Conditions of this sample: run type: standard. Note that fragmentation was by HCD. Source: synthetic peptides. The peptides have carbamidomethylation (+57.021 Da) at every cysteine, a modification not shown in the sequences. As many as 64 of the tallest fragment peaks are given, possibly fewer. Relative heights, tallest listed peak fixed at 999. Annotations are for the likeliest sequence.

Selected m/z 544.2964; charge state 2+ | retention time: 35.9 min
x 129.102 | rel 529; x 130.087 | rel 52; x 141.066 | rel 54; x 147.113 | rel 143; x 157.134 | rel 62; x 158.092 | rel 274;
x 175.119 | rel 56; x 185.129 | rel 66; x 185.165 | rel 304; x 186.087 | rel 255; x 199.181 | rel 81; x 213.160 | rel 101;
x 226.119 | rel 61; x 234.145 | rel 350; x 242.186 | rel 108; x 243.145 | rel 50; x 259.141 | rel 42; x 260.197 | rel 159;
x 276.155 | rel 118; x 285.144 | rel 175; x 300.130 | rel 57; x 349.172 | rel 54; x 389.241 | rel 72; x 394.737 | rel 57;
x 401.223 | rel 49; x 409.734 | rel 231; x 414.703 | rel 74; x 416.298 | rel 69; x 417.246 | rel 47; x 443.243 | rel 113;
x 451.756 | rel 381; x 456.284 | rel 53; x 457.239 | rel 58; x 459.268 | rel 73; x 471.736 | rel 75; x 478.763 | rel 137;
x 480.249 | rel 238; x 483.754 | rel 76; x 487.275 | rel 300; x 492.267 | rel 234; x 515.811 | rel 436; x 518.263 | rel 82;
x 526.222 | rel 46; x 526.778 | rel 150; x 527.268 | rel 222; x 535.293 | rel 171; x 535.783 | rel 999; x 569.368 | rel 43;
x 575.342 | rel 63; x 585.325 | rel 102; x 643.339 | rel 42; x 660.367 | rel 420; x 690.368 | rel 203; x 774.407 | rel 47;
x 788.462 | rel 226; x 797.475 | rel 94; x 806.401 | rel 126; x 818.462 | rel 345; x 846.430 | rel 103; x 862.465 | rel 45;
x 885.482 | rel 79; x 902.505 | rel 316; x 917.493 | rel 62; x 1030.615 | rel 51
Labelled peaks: [(147.113, "y1 +K"), (260.197, "y2 +L"), (416.298, "y3 +R"), (660.367, "y5 +DE"), (788.462, "y6 +K"), (394.737, "y6 2+"), (902.505, "y7 +N"), (451.756, "y7 2+"), (487.275, "y8 2+ +A"), (186.087, "b2 +NA"), (300.130, "b3 +N"), (414.703, "b7 2+"), (129.102, "y1-H2O"), (130.087, "y1-NH3"), (242.186, "y2-H2O"), (643.339, "y5-NH3"), (885.482, "y7-NH3"), (443.243, "y7-NH3 2+"), (478.763, "y8-NH3 2+"), (526.222, "b5-NH3"), (158.092, "a2"), (535.293, "precursor-H2O 2+"), (535.783, "precursor-NH3 2+"), (243.145, "internal NK")]
Sequences that fit: {"NANKDERLK": "99%"}
Chemical formula: C44H78N16O16 | Theoretical neutral mass: 1086.5782 Da | Error: +0.1 ppm | Matched intensity: 51% | Bonds covered: 7 of 8 | Residues whose order the peaks leave open: D5-E6